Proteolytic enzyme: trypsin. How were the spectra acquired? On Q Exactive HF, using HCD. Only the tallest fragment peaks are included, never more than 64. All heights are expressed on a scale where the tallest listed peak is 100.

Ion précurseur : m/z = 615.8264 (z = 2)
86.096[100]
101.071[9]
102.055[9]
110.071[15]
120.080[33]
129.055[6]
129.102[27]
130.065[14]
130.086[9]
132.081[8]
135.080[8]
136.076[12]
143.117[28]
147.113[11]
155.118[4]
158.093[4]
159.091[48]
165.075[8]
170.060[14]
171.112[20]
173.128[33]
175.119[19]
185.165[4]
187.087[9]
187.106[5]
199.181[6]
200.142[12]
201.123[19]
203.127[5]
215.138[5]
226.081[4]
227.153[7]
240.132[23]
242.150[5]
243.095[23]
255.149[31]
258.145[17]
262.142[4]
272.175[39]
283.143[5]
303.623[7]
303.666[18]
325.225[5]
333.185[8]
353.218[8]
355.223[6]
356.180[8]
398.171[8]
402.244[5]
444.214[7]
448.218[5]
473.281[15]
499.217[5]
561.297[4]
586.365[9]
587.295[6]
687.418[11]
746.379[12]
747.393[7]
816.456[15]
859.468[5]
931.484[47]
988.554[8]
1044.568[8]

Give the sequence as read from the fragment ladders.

With a charge of 2+, the precursor at m/z 615.8264 amounts to 1229.638 Da as a neutral molecule.

y ladder, starting at 19.018 for water plus a proton, read from the C-terminus:
y1 175.119: +156.101 = R
y3 402.244: +227.125 = a gap, perhaps A + R, or L/I + N, or Q + V
y4 473.281: +71.037 = A
y5 586.365: +113.084 = L/I
y6 687.418: +101.053 = T
y7 816.456: +129.038 = E
y8 931.484: +115.028 = D
y9 1044.568: +113.084 = L/I
End of the y ladder to MH+: 186.08 = W

Reading, N- to C-terminus: WLDETLA<227.125>R (unresolved stretches are given as masses). Read L as L or I.

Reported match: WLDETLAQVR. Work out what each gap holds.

227.125 Da is QV, whose residues add up to 227.127.
Its calculated mass is 1229.640 Da, and the precursor gives 1229.638.

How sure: 99%
Fragment matches:
86.10: Imm-L/I
159.09: Imm-W
931.48: y8
272.18: a2
175.12: y1
473.28: y4
816.46: y7
687.42: y6
102.06: Imm-E
101.07: Imm-Q
586.37: y5
1044.57: y9
402.24: y3
158.09: y1-NH3